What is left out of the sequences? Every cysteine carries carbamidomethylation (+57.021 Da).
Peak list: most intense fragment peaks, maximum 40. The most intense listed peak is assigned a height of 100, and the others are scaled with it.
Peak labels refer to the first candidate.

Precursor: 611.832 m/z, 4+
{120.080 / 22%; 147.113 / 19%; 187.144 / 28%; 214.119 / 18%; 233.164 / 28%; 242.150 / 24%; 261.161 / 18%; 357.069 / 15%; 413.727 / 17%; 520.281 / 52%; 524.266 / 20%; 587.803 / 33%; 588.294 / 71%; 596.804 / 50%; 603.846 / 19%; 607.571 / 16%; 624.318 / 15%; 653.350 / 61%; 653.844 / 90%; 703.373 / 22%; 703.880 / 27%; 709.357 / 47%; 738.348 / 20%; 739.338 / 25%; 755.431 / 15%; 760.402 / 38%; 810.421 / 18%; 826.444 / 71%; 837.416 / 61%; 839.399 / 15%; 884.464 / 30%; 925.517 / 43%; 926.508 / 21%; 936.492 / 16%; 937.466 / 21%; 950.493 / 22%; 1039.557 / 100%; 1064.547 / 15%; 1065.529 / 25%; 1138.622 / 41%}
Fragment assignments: 120.080: immonium F; 147.113: y1; 214.119: internal-VN; 233.164: a2; 242.150: internal-IQ; 261.161: b2; 413.727: b7++; 520.281: b9++; 524.266: y9-NH3++; 587.803: y10-H2O++; 588.294: y10-NH3++; 596.804: y10++; 653.350: y11++; 738.348: y6; 826.444: b7; 837.416: y7; 925.517: b8; 936.492: y8; 1039.557: b9; 1064.547: y9; 1138.622: b10
Best match: IFIHSLDVNVIQQVVDNPQHK picked at isotope +1 0.60; IFIHSLDVNVIQQ(+0.98)VVDNPQHK 0.10; IFIHSLDVNVIQ(+0.98)QVVDNPQHK 0.10; other 0.20
Protein: BPI fold-containing family A member 2 (BPIFA2, Q96DR5); Protein positions: 222-242; Taxon: Homo sapiens; Observed mass: 2443.299 Da (M+1 peak)

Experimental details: This one is from Homo sapiens. The digesting enzyme was trypsin. The fragments were produced by HCD.